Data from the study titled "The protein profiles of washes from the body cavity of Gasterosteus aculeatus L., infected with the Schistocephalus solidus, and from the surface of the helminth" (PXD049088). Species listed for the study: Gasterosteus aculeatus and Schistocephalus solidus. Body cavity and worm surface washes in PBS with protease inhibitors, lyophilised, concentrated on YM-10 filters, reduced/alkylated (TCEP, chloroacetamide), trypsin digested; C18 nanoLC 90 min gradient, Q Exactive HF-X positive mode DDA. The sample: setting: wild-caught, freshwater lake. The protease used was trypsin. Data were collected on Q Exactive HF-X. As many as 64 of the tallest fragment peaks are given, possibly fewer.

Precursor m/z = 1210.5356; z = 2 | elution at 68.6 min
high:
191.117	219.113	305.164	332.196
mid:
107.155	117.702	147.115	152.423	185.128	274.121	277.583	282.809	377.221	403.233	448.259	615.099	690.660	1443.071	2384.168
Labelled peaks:
  147.12 y1 +K
  377.22 y3 +MV
  448.26 y4 +A
  219.11 b2 +AF
  332.20 b3 +L
  403.23 b4 +A
  191.12 a2
  185.13 int. LA
  274.12 int. AAM
Assignment: AFLAAGDADGDGM(ox)IGMDEFAAMVK at M+1, uncertain, 50%; AFLAAGDADGDGMIGM(ox)DEFAAMVK at M+1, uncertain, 40%
Too few site-determining ions to place the modification firmly.
From protein: Parvalbumin (G3P4E3); Location: 85-108